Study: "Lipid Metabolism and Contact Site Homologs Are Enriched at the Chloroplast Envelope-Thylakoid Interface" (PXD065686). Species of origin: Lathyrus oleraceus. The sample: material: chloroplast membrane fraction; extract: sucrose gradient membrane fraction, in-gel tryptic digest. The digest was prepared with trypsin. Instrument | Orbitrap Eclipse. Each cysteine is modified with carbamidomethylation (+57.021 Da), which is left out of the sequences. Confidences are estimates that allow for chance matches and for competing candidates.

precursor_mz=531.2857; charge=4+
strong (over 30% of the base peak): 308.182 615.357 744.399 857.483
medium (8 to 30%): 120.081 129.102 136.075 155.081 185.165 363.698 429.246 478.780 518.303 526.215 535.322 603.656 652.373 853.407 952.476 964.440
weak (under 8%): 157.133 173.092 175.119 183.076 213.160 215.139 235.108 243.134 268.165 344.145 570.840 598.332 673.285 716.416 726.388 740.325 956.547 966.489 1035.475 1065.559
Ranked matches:
#1 EAIDDFKYALVLEPTNKR | very strong
Modified residues: none | Elemental formula: C96H152N24O30 | Calculated monoisotopic mass: 2121.1106 Da | Share of listed intensity explained: 84% | Order taken from the database: E1-I3, D4-F6, T15-K17
Peak identities: 120.081 -> imm F | 136.075 -> imm Y | 173.092 -> a2 | 175.119 -> y1 | 183.076 -> b2-H2O | 185.165 -> LV-CO internal | 213.160 -> LV internal | 215.139 -> LE-CO internal | 235.108 -> YA internal | 243.134 -> LE internal | 308.182 -> y5^2+ | 344.145 -> IDD internal | 363.698 -> y6-H2O^2+ | 429.246 -> y7^2+ | 478.780 -> y8^2+ | 518.303 -> y4 | 526.215 -> b5-H2O | 535.322 -> y9^2+ | 570.840 -> y10^2+ | 598.332 -> y5-NH3 | 603.656 -> y15^3+ | 615.357 -> y5 | 652.373 -> y11^2+ | 673.285 -> b6-H2O | 716.416 -> y12^2+ | 726.388 -> y6-H2O | 744.399 -> y6 | 857.483 -> y7 | 956.547 -> y8 | 964.440 -> b8-H2O | 1035.475 -> b9-H2O